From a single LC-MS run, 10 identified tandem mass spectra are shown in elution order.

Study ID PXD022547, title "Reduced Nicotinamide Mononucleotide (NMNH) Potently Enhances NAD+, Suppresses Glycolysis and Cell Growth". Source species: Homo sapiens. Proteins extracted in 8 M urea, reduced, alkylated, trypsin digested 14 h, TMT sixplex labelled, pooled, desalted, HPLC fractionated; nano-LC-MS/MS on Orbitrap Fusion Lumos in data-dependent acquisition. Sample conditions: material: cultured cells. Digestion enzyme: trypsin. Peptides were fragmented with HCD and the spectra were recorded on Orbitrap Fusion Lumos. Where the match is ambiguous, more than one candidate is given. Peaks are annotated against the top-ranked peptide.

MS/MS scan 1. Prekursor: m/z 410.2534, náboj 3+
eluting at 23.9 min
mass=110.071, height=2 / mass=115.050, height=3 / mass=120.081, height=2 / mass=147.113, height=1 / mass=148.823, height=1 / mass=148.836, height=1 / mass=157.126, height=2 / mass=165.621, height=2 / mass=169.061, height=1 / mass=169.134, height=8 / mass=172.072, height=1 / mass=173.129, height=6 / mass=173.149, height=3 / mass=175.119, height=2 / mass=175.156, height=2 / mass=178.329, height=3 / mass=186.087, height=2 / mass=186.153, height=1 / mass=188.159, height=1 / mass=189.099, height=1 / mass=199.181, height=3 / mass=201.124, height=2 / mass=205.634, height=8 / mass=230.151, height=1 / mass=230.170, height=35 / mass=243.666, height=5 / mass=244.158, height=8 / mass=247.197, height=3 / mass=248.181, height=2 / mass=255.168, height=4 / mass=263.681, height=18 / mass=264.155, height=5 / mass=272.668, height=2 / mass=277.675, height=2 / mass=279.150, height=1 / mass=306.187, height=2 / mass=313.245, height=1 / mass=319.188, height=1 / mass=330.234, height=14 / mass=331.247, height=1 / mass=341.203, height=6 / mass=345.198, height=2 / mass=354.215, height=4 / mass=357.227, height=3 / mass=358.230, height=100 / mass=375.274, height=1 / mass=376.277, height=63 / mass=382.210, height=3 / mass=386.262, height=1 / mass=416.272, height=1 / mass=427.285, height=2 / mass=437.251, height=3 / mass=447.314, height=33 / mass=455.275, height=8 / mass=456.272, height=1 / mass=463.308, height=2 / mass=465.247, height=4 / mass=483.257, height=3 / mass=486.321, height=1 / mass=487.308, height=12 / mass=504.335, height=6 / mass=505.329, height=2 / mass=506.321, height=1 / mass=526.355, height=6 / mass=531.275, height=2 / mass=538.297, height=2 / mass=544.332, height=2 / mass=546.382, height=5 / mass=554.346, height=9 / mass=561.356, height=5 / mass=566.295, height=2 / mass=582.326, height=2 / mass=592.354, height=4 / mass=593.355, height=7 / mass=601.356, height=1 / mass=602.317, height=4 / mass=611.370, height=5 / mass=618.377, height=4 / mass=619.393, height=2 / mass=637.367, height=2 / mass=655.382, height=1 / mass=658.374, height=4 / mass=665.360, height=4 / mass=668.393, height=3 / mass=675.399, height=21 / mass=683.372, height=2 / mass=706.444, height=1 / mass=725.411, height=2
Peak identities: 376.28: y(1) +K(tmt) | 504.34: y(2) +Q | 561.36: y(3) +G | 618.38: y(4) +G | 675.40: y(5) +G | 358.23: b(1) +(tmt)-Q | 554.35: b(3) +PV | 611.37: b(4) +G | 668.39: b(5) +G | 725.41: b(6) +G | 486.32: y(2)-H2O | 487.31: y(2)-NH3 | 244.16: y(2)-NH3++ | 544.33: y(3)-NH3 | 272.67: y(3)-NH3++ | 601.36: y(4)-NH3 | 658.37: y(5)-NH3 | 593.36: b(4)-H2O | 330.23: a(1) | 427.29: a(2) | 526.36: a(3) | 115.05: int. GG | 172.07: int. GGG | 186.09: int. GQ | 230.17: cleaved tag
Shortlist:
- (tmt)-QPVGGGQK(tmt): 99%
Mass error: +3.5 ppm
Share of listed intensity explained: 61%
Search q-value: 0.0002
Observed mass: 1227.738 Da
Stretches of unproven order: P2-V3

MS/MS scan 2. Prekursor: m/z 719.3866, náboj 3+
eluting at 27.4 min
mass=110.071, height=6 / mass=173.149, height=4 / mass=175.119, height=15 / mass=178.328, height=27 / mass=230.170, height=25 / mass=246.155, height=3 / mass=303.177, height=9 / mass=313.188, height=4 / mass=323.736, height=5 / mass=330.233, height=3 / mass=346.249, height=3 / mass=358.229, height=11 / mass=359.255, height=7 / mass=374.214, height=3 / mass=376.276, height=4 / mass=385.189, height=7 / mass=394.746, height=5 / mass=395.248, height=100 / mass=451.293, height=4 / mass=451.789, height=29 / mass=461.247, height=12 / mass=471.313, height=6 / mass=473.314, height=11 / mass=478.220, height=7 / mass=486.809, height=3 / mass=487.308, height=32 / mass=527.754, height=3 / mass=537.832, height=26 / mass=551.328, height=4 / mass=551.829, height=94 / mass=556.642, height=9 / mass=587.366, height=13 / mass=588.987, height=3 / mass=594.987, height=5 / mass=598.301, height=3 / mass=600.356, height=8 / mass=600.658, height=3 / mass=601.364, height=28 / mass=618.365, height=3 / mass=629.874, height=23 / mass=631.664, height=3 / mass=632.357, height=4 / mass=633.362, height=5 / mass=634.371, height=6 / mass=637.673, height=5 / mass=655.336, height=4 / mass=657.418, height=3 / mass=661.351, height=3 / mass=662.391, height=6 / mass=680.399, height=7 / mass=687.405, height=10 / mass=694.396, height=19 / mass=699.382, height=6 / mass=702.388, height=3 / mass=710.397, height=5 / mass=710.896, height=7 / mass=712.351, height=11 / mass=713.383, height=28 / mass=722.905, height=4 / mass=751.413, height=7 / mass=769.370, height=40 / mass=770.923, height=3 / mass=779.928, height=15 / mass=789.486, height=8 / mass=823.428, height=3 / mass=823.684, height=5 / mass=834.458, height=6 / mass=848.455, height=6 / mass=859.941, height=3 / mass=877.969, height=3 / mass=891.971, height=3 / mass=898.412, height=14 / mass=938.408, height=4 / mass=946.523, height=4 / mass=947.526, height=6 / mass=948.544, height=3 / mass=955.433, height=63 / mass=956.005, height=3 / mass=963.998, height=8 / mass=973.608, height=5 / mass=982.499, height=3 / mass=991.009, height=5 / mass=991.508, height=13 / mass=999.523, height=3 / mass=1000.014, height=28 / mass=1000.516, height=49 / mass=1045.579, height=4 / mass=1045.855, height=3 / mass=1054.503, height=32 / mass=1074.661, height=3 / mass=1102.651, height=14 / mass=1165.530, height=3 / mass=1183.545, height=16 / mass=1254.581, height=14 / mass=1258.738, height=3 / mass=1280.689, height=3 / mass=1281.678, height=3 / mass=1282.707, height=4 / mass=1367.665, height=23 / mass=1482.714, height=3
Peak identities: 175.12: y(1) +R | 246.16: y(2) +A | 374.21: y(3) +Q | 461.25: y(4) +S | 598.30: y(5) +H | 712.35: y(7) +GG | 769.37: y(8) +G | 385.19: y(8)++ | 898.41: y(9) +E | 955.43: y(10) +G | 478.22: y(10)++ | 1054.50: y(11) +V | 527.75: y(11)++ | 1183.55: y(12) +E | 1254.58: y(13) +A | 1367.67: y(14) +L | 789.49: b(3) +(tmt)-SK(tmt)D | 395.25: b(3)++ | 451.79: b(4)++ +L | 973.61: b(5) +A | 487.31: b(5)++ | 1102.65: b(6) +E | 551.83: b(6)++ | 601.36: b(7)++ +V | 1258.74: b(8) +G | 629.87: b(8)++ | 694.40: b(9)++ +E | 722.91: b(10)++ +G | 751.41: b(11)++ +G | 779.93: b(12)++ +G | 848.46: b(13)++ +H | 891.97: b(14)++ +S | 956.01: b(15)++ +Q | 938.41: y(10)-NH3 | 1165.53: y(12)-H2O | 770.92: b(12)-H2O++ | 1074.66: a(6) | 713.38: prec-H2O+++ | 657.42: int. K(tmt)DLA | 110.07: imm H | 230.17: cleaved tag
Shortlist:
- (tmt)-SK(tmt)DLAEVGEGGGHSQAR: 99%
Mass error: -0.4 ppm
Share of listed intensity explained: 64%
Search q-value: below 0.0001
Observed mass: 2155.138 Da
Stretches of unproven order: S1-D3

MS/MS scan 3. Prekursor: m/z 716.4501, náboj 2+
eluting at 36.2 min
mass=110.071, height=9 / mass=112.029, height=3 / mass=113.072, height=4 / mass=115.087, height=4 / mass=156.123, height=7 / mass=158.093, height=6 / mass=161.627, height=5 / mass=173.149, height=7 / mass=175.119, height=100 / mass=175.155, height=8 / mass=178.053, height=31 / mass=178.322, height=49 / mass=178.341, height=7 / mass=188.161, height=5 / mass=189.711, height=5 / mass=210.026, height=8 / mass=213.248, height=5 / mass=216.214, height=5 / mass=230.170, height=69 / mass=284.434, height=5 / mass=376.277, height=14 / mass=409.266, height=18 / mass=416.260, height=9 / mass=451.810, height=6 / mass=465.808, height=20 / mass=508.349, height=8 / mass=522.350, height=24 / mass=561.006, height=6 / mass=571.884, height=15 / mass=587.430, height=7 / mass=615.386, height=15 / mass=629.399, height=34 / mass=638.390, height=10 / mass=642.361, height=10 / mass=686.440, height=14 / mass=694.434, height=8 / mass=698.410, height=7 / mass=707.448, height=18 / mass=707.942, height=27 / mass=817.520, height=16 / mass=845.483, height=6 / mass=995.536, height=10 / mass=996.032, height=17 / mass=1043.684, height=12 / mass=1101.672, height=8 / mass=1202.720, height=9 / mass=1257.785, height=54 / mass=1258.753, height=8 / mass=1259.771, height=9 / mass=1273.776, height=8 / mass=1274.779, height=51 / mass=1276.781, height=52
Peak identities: 175.12: y(1) +R | 615.39: y(5) | 845.48: y(7) +TE | 587.43: b(1) +(tmt)-K(tmt) | 817.52: b(3) +TE | 465.81: b(4)++ +L | 1043.68: b(5) +L | 522.35: b(5)++ | 571.88: b(6)++ +V | 1257.79: b(7) +D | 629.40: b(7)++ | 158.09: y(1)-NH3 | 707.45: prec-H2O++ | 707.94: prec-NH3++ | 230.17: cleaved tag
Shortlist:
- (tmt)-K(tmt)TELLVDR: 95%
Mass error: -0.4 ppm
Share of listed intensity explained: 48%
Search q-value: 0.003
Observed mass: 1430.886 Da
Stretches of unproven order: T2-E3

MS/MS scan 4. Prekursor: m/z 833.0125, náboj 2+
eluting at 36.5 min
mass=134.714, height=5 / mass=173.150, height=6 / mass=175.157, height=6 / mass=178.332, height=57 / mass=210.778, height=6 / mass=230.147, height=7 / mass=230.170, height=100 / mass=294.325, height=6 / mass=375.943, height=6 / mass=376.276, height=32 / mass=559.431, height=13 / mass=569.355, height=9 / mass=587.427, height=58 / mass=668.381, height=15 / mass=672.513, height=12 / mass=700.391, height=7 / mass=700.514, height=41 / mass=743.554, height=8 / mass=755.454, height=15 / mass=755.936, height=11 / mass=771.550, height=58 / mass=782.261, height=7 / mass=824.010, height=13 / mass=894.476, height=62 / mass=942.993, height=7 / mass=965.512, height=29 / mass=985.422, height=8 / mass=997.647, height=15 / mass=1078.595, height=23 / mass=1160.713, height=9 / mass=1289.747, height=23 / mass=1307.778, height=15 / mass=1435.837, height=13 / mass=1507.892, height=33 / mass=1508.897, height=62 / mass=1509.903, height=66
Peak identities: 376.28: y(1) +K(tmt) | 668.38: y(3) +YE | 894.48: y(5) +PE | 965.51: y(6) +A | 1078.60: y(7) +L | 587.43: b(1) +(tmt)-K(tmt) | 700.51: b(2) +L | 771.55: b(3) +A | 997.65: b(5) +PE | 1160.71: b(6) +Y | 1289.75: b(7) +E | 559.43: a(1) | 672.51: a(2) | 743.55: a(3) | 824.01: prec-H2O++ | 230.17: cleaved tag
Shortlist:
- (tmt)-K(tmt)LAPEYEK(tmt): 99%
Mass error: -0.8 ppm
Share of listed intensity explained: 59%
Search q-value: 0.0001
Observed mass: 1664.010 Da
Stretches of unproven order: P4-E5

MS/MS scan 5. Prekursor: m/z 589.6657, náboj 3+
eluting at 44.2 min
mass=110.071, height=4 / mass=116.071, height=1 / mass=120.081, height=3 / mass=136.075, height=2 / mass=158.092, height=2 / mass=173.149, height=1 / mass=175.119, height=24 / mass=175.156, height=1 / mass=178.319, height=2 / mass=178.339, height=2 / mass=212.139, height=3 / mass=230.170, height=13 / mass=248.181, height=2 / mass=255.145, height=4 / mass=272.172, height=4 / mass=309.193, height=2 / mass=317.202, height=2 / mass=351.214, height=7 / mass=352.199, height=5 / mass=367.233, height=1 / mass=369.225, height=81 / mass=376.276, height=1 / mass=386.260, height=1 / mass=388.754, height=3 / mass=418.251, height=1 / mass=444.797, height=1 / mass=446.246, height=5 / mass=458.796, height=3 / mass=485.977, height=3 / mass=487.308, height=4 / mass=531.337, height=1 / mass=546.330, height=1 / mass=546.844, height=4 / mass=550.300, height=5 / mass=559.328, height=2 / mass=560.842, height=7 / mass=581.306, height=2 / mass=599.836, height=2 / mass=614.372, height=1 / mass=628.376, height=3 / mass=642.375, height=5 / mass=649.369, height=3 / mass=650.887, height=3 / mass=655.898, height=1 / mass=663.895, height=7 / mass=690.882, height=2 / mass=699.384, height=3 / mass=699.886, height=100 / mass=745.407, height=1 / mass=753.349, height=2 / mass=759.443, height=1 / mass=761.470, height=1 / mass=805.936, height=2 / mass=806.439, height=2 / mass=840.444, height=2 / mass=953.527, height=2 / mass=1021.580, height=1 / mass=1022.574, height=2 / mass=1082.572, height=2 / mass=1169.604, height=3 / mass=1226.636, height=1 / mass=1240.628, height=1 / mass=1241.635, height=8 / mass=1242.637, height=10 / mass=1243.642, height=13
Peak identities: 175.12: y(1) +R | 272.17: y(2) +P | 369.23: y(3) +P | 317.20: b(1) +(tmt)-S | 446.25: b(2) +E | 559.33: b(3) +I | 458.80: b(4)++ +K(tmt) | 487.31: b(5)++ +G | 560.84: b(6)++ +F | 642.38: b(7)++ +Y | 699.89: b(8)++ +D | 158.09: y(1)-NH3 | 255.15: y(2)-NH3 | 351.21: y(3)-H2O | 352.20: y(3)-NH3 | 690.88: b(8)-H2O++ | 418.25: a(2) | 531.34: a(3) | 120.08: imm F | 136.08: imm Y | 230.17: cleaved tag
Shortlist:
- (tmt)-SEIK(tmt)GFYDPPR: 99%
Mass error: -0.9 ppm
Share of listed intensity explained: 70%
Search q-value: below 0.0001
Observed mass: 1765.975 Da
Stretches of unproven order: none

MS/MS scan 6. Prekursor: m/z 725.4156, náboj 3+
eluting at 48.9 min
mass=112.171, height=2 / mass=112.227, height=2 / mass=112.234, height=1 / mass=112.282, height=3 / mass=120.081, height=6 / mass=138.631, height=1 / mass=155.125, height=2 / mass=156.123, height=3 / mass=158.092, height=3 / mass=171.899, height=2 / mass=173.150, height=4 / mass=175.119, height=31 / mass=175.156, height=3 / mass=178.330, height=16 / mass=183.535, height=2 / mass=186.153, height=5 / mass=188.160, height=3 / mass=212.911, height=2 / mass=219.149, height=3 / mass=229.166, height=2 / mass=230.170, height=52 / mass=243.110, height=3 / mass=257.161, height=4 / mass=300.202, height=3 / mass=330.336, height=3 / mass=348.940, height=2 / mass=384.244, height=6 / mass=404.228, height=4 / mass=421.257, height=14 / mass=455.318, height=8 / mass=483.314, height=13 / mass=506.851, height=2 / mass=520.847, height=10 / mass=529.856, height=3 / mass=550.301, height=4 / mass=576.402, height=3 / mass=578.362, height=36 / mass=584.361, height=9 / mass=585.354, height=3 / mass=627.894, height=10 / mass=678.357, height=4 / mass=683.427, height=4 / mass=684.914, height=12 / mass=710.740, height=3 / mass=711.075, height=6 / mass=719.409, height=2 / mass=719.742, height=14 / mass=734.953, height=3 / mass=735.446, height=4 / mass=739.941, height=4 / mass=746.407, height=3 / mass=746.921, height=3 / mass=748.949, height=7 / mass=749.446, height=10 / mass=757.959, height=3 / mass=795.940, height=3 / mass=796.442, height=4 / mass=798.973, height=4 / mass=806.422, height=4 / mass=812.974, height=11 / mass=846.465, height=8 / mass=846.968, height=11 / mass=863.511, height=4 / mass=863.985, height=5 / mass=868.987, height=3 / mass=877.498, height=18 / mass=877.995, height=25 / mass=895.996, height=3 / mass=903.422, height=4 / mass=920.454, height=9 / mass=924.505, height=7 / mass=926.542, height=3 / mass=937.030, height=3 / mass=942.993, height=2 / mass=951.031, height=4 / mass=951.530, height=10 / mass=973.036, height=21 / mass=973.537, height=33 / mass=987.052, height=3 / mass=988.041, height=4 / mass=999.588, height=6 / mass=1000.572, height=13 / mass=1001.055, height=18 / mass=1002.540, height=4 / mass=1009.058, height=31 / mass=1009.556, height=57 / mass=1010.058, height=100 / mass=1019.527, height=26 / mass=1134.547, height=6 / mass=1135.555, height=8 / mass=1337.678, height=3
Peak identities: 175.12: y(1) +R | 421.26: y(3) +FV | 550.30: y(4) +E | 678.36: y(5) +Q | 806.42: y(6) +Q | 920.45: y(7) +N | 1019.53: y(8) +V | 1134.55: y(9) +D | 746.41: y(10)++ +K(tmt) | 795.94: y(11)++ +V | 846.47: y(12)++ +T | 896.00: y(13)++ +V | 924.51: y(14)++ +G | 384.24: b(2) +(tmt)-PG | 483.31: b(3) +V | 584.36: b(4) +T | 683.43: b(5) +V | 520.85: b(6)++ +K(tmt) | 578.36: b(7)++ +D | 627.89: b(8)++ +V | 684.91: b(9)++ +N | 748.95: b(10)++ +Q | 812.97: b(11)++ +Q | 877.50: b(12)++ +E | 951.03: b(13)++ +F | 1000.57: b(14)++ +V | 158.09: y(1)-NH3 | 257.16: y(2)-NH3 | 404.23: y(3)-NH3 | 903.42: y(7)-NH3 | 739.94: b(10)-H2O++ | 868.99: b(12)-NH3++ | 455.32: a(3) | 719.41: prec-H2O+++ | 719.74: prec-NH3+++ | 120.08: imm F | 230.17: cleaved tag | 749.45: b(10)++ isotope | 796.44: y(11)++ isotope | 846.97: y(12)++ isotope | 878.00: b(12)++ isotope | 1135.56: y(9) isotope
Shortlist:
- (tmt)-PGVTVK(tmt)DVNQQEFVR: 99%
Mass error: -0.5 ppm
Share of listed intensity explained: 52%
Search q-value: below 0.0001
Observed mass: 2173.225 Da
Stretches of unproven order: none

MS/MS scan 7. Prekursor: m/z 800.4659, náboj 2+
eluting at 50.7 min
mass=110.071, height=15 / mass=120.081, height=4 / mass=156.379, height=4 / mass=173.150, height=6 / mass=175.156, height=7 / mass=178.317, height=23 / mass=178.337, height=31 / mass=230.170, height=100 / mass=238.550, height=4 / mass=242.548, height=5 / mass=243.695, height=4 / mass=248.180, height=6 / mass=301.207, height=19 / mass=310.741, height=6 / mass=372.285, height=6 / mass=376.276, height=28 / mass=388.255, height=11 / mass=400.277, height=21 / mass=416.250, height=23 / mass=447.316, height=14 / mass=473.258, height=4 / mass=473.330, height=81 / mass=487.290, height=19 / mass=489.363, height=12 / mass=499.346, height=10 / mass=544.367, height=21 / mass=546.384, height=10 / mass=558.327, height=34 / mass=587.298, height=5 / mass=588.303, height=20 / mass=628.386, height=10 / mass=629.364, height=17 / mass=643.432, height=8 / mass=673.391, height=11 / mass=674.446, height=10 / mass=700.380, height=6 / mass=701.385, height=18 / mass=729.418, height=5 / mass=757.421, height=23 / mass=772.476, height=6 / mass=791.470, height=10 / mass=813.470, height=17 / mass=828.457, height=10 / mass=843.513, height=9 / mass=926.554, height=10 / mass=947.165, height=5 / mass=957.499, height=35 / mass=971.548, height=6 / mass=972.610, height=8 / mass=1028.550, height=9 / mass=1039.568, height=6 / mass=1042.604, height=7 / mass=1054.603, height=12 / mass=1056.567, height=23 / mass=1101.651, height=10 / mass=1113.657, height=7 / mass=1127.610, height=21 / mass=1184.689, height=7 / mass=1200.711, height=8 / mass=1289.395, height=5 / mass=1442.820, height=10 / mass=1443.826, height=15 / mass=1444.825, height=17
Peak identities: 376.28: y(1) +K(tmt) | 473.33: y(2) +P | 544.37: y(3) +A | 643.43: y(4) +V | 772.48: y(5) +E | 843.51: y(6) +A | 1042.60: y(8) +AQ | 1113.66: y(9) +A | 1184.69: y(10) +A | 416.25: b(1) +(tmt)-W | 487.29: b(2) +A | 558.33: b(3) +A | 629.36: b(4) +A | 757.42: b(5) +Q | 828.46: b(6) +A | 957.50: b(7) +E | 1056.57: b(8) +V | 1127.61: b(9) +A | 388.26: a(1) | 791.47: prec-H2O++ | 230.17: cleaved tag
Shortlist:
- (tmt)-WAAAQAEVAPK(tmt): 99%
Mass error: -0.9 ppm
Share of listed intensity explained: 54%
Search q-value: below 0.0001
Observed mass: 1598.917 Da
Stretches of unproven order: none
Further peaks fit a co-eluting peptide: (tmt)-AVVEGQLQVAK(tmt), 2+, precursor 800.49. Ions: 400.28: b(2) | 447.32: y(2) | 499.35: b(3) | 546.38: y(3) | 628.39: b(4) | 813.47: b(6) | 926.55: b(7) | 972.61: y(7) | 1101.65: y(8) | 1200.71: y(9)

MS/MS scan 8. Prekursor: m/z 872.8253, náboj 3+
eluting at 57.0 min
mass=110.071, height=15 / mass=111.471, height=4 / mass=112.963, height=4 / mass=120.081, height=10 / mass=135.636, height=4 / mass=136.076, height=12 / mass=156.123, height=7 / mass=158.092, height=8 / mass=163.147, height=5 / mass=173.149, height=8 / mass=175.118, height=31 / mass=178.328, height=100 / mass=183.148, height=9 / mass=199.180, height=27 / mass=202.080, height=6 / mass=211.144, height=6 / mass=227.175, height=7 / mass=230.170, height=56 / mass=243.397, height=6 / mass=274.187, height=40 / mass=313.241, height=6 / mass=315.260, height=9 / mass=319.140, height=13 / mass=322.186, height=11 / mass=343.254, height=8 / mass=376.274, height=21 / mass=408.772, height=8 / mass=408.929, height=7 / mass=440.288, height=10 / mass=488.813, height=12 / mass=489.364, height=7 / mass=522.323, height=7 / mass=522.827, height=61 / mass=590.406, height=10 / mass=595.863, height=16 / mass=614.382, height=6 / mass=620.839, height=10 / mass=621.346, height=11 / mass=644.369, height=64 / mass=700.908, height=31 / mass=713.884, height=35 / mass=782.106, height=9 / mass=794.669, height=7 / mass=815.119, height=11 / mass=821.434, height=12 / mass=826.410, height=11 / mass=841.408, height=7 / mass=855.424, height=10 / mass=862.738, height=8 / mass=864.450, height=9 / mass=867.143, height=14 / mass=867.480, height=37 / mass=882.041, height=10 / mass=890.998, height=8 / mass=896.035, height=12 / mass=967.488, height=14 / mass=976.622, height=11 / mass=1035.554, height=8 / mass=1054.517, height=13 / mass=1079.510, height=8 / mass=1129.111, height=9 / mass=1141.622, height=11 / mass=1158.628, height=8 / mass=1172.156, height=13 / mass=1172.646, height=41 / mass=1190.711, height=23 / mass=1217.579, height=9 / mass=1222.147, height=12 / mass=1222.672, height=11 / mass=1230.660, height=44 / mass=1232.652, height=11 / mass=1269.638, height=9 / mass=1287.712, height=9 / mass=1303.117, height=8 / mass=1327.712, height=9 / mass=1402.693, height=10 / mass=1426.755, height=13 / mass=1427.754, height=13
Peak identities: 175.12: y(1) +R | 274.19: y(2) +V | 826.41: y(6) | 620.84: y(8)++ +GK(tmt) | 1426.76: y(10) +GE | 713.88: y(10)++ | 343.25: b(1) +(tmt)-L | 976.62: b(4) +FK(tmt)E | 488.81: b(4)++ | 1190.71: b(6) +VD | 595.86: b(6)++ | 896.04: b(10)++ | 1172.16: b(14)++ | 158.09: y(1)-NH3 | 1222.67: y(8)-H2O | 1129.11: y(15)-NH3++ | 315.26: a(1) | 867.14: prec-NH3+++ | 120.08: imm F | 136.08: imm Y | 230.17: cleaved tag | 621.35: y(8)++ isotope | 867.48: prec-NH3+++ isotope | 1427.75: y(10) isotope
Shortlist:
- (tmt)-LFK(tmt)EVDGEGK(tmt)PYYEVR: 90%
Mass error: -1.0 ppm
Share of listed intensity explained: 35%
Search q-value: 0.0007
Observed mass: 2615.454 Da
Stretches of unproven order: F2-E4, V5-D6, G7-E8, G9-K10, P11-E14

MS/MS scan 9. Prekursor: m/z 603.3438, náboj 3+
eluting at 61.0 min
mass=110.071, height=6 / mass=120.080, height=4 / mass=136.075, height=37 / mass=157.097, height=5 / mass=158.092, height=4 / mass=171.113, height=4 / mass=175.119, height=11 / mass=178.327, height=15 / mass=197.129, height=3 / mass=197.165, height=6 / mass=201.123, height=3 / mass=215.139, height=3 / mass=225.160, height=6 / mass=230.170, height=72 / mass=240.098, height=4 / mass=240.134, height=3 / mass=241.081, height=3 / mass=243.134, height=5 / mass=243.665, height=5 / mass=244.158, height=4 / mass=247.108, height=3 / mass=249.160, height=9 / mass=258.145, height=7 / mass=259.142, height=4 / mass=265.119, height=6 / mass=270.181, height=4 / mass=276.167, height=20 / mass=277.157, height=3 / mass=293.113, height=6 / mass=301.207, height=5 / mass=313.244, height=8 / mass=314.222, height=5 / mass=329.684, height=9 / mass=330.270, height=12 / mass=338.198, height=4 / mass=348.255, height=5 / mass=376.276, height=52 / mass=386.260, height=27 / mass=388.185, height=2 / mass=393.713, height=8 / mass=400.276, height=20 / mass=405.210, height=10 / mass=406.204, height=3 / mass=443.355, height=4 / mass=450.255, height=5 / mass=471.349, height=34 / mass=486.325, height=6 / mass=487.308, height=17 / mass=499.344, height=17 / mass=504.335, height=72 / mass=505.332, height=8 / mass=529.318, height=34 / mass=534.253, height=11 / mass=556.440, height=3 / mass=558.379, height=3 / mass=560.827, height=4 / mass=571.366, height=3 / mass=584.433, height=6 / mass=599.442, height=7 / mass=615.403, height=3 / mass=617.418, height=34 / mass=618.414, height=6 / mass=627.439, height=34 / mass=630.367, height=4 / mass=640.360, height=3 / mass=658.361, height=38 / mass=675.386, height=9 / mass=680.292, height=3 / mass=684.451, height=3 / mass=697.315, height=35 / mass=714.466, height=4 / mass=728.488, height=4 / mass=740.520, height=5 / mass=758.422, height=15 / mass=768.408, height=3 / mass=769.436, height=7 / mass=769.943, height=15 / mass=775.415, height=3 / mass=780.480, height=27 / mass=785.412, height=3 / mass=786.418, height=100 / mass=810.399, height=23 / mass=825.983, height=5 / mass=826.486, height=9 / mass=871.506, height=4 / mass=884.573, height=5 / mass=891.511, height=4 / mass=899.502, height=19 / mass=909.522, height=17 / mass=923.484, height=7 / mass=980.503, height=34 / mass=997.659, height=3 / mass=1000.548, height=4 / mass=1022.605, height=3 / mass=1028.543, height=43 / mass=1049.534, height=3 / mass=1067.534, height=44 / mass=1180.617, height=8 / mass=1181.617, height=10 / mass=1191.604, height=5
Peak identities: 376.28: y(1) +K(tmt) | 504.34: y(2) +Q | 617.42: y(3) +L | 780.48: y(4) +Y | 909.52: y(5) +E | 1022.61: y(6) +I | 640.36: y(8)++ +EQ | 301.21: b(1) +(tmt)-A | 400.28: b(2) +V | 529.32: b(3) +E | 658.36: b(4) +E | 786.42: b(5) +Q | 899.50: b(6) +I | 1028.54: b(7) +E | 1191.60: b(8) +Y | 486.33: y(2)-H2O | 487.31: y(2)-NH3 | 244.16: y(2)-NH3++ | 891.51: y(5)-H2O | 768.41: b(5)-H2O | 630.37: a(4) | 758.42: a(5) | 871.51: a(6) | 1000.55: a(7) | 215.14: int. IE-CO | 243.13: int. IE | 265.12: int. EY-CO | 293.11: int. EY | 534.25: int. QIEY | 136.08: imm Y | 230.17: cleaved tag
Shortlist:
- (tmt)-AVEEQIEYLQK(tmt): 99%
Mass error: -2.1 ppm
Share of listed intensity explained: 53%
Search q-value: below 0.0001
Observed mass: 1807.010 Da
Stretches of unproven order: none

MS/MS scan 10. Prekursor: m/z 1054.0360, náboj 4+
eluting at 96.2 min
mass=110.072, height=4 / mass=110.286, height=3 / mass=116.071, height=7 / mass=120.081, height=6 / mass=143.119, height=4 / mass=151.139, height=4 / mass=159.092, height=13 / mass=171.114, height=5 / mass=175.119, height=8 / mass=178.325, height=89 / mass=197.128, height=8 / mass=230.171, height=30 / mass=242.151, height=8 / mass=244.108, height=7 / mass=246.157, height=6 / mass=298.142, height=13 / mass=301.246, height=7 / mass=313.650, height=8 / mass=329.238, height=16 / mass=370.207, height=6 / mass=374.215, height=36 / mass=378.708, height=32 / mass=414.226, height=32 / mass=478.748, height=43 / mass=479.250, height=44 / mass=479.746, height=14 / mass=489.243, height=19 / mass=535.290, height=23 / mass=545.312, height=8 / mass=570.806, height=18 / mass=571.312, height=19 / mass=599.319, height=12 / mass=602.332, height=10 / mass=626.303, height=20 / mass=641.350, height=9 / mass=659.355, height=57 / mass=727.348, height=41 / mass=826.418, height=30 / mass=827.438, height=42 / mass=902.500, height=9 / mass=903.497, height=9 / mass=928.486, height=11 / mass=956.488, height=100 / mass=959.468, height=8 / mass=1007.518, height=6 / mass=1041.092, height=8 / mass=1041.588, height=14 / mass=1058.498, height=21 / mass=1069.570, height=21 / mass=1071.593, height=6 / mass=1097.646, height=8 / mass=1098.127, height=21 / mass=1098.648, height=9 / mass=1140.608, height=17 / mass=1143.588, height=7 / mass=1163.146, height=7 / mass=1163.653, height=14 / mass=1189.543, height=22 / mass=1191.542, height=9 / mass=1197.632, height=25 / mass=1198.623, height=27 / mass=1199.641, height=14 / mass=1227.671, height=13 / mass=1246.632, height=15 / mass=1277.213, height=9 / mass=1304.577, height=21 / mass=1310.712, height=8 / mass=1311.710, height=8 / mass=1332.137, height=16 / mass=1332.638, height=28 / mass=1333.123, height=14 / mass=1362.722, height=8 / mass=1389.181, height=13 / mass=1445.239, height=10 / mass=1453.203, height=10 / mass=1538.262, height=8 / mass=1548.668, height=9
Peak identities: 175.12: y(1) +R | 246.16: y(2) +A | 374.22: y(3) +Q | 489.24: y(4) +D | 626.30: y(5) +H | 313.65: y(5)++ | 727.35: y(6) +T | 826.42: y(7) +V | 1058.50: y(9) +TM | 1189.54: y(10) +M | 1304.58: y(11) +D | 329.24: b(1) +(tmt)-V | 545.31: b(3) +SE | 602.33: b(4) +G | 659.36: b(5) +G | 827.44: b(7) +PA | 956.49: b(8) +E | 1069.57: b(9) +I | 1140.61: b(10) +A | 1197.63: b(11) +G | 1310.71: b(12) +L | 1041.09: b(17)++ | 1163.15: b(19)++ +IM | 641.35: b(5)-H2O | 301.25: a(1) | 143.12: int. GL-CO | 171.11: int. GL | 242.15: int. LQ | 244.11: int. GW | 298.14: int. PAE | 370.21: int. AGLQ | 110.07: imm H | 159.09: imm W | 230.17: cleaved tag | 1041.59: b(17)++ isotope | 1163.65: b(19)++ isotope | 1311.71: b(12) isotope
Shortlist:
- (tmt)-VSEGGPAEIAGLQIGDK(tmt)IMQVNGWDMTMVTHDQAR: 99%
Mass error: -0.5 ppm
Share of listed intensity explained: 52%
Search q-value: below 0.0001
Observed mass: 4212.115 Da
Stretches of unproven order: S2-E3, P6-A7, Q13-K17, I18-M19, Q20-W24, T27-M28